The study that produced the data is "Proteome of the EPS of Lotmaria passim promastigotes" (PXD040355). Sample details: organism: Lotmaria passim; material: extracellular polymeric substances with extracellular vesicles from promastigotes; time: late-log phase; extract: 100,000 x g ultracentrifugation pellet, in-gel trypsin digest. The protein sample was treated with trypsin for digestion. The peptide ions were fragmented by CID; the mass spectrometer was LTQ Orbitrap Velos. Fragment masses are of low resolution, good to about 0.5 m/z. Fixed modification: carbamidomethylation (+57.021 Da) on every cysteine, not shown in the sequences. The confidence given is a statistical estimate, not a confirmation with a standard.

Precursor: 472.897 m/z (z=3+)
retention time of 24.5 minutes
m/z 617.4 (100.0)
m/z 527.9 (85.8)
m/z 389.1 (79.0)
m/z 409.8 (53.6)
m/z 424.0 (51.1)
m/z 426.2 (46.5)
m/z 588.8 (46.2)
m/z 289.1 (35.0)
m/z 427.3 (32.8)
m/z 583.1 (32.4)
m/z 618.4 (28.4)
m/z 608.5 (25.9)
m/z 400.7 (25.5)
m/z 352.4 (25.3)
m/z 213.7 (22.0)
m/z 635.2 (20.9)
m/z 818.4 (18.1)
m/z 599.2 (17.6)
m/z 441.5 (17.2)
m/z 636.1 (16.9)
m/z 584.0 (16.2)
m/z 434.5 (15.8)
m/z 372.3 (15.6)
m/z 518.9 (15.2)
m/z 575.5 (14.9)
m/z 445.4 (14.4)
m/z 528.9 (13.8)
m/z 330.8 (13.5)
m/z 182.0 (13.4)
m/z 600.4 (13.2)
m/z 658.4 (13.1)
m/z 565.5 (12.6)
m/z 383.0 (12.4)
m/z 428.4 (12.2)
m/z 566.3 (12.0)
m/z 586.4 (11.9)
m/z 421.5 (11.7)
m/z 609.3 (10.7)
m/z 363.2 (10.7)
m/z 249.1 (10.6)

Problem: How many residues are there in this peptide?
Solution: 13 residues in total.

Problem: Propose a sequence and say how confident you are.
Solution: FSQHVGTSFHGGR
Match probability: 99%
Other candidates: none

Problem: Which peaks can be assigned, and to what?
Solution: 213.7 y4^2+, 289.1 y3, 330.8 y6^2+, 352.4 y10^3+, 363.2 b3, 409.8 y8^2+, 424.0 y12^3+, 426.2 y4, 527.9 y10^2+, 599.2 b5, 635.2 y12^2+, 818.4 y8

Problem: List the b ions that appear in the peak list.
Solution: b3 and b5.